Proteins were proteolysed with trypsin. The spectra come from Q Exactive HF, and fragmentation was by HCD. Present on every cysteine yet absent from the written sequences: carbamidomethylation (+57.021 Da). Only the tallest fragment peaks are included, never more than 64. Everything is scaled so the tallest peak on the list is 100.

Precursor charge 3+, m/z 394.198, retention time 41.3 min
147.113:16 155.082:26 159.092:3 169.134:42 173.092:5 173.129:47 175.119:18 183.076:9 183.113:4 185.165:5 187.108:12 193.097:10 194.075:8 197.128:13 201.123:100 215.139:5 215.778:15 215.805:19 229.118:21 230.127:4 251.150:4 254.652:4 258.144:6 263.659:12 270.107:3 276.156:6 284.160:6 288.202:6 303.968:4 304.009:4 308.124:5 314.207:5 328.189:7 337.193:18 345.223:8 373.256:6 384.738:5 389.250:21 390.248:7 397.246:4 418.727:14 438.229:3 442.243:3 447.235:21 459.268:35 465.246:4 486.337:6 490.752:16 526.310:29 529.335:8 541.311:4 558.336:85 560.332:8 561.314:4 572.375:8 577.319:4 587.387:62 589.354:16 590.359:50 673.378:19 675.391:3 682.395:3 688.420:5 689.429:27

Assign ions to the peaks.
173.092 a2; 175.119 y1; 183.076 b2-H2O; 254.652 y4-H2O++; 263.659 y4++; 270.107 b3-H2O; 288.202 y2; 308.124 internal SGY; 328.189 y5-H2O++; 337.193 y5++; 389.250 y3; 418.727 y6++; 438.229 y7-H2O++; 447.235 y7++; 490.752 y8++; 526.310 y4; 673.378 y5

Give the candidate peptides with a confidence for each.
EASGYFHTLR 0.99